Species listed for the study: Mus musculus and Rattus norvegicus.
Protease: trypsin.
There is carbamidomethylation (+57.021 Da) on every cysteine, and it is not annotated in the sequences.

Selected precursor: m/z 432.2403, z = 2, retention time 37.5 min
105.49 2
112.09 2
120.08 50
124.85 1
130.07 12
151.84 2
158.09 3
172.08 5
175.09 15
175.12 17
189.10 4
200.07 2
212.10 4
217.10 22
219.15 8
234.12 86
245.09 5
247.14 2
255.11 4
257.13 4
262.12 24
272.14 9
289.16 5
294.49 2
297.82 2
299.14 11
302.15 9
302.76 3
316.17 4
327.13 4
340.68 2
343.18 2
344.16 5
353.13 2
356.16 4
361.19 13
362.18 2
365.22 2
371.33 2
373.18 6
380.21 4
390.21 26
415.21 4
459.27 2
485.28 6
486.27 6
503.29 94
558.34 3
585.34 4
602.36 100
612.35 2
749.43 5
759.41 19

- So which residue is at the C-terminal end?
  Arginine [R].

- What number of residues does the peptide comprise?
  A total of 7 residues.

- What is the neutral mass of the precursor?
  Taking the proton mass 1.00728 off the m/z and then multiplying by 2 gives 862.466 Da.

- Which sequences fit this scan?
  NFVLTNR 0.99

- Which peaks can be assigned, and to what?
  602.36 (y_5); 503.29 (y_4); 234.12 (a_2); 120.08 (immonium F); 390.21 (y_3); 262.12 (b_2); 175.12 (y_1); 361.19 (b_3); 272.14 (y_2-NH3); 219.15 (internal FV-CO); 485.28 (y_4-H2O); 486.27 (y_4-NH3); 373.18 (y_3-NH3); 245.09 (b_2-NH3); 344.16 (b_3-NH3); 289.16 (y_2); 749.43 (y_6); 585.34 (y_5-NH3); 158.09 (y_1-NH3); 343.18 (b_3-H2O); 247.14 (internal FV); 112.09 (immonium R-NH3)